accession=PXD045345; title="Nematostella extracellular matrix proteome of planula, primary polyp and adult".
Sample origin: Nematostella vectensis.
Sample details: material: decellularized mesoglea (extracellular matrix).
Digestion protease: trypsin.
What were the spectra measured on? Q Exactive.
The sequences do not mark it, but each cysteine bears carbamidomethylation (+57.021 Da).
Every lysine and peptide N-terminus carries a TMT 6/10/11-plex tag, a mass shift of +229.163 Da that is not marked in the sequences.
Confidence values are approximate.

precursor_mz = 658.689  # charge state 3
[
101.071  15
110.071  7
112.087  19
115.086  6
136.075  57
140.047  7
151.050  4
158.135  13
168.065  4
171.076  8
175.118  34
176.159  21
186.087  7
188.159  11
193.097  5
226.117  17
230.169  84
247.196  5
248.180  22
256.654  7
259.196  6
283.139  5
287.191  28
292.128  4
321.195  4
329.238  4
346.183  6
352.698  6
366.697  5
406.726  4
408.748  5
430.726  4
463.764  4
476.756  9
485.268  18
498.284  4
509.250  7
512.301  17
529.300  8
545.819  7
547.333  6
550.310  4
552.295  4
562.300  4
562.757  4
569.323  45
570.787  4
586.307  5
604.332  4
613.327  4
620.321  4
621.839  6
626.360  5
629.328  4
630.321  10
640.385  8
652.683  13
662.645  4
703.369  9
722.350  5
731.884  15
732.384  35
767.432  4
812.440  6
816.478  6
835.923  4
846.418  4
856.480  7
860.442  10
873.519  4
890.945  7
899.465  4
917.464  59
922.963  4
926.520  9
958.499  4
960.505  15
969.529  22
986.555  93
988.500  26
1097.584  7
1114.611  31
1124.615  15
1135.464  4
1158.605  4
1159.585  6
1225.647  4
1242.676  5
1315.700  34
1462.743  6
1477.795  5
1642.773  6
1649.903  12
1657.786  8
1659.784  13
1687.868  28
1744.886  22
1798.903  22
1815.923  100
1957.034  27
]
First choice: GPQGYQGAP(+15.99)GP(+15.99)KGNR [moderate, 75%]; else something unlisted [very low, 25%]
Measured neutral mass: 1973.045 Da
Annotation: 175.12 -> y1 +R; 346.18 -> y3 +GN; 816.48 -> y5 +P(+15.99)K; 408.75 -> y5++; 986.56 -> y7 +P(+15.99)G; 529.30 -> y8++ +A; 1114.61 -> y9 +G; 1242.68 -> y10 +Q; 621.84 -> y10++; 703.37 -> y11++ +Y; 1462.74 -> y12 +G; 731.88 -> y12++; 1687.87 -> y14 +PQ; 287.19 -> b1 +G; 512.30 -> b3 +PQ; 569.32 -> b4 +G; 732.38 -> b5 +Y; 860.44 -> b6 +Q; 917.46 -> b7 +G; 988.50 -> b8 +A; 856.48 -> y6-NH3; 969.53 -> y7-NH3; 485.27 -> y7-NH3++; 1097.58 -> y9-NH3; 1225.65 -> y10-NH3; 613.33 -> y10-NH3++; 835.92 -> y14-NH3++; 552.30 -> b4-NH3; 259.20 -> a1; 960.51 -> a8; 652.68 -> p-H2O+++; 171.08 -> internal-P(+15.99)G; 186.09 -> internal-QG; 226.12 -> internal-PQ; 283.14 -> internal-PQG; 292.13 -> internal-YQ; 812.44 -> internal-P(+15.99)GP(+15.99)KGN; 101.07 -> Imm-Q; 112.09 -> Imm-R-NH3; 136.08 -> Imm-Y; 230.17 -> cleaved tag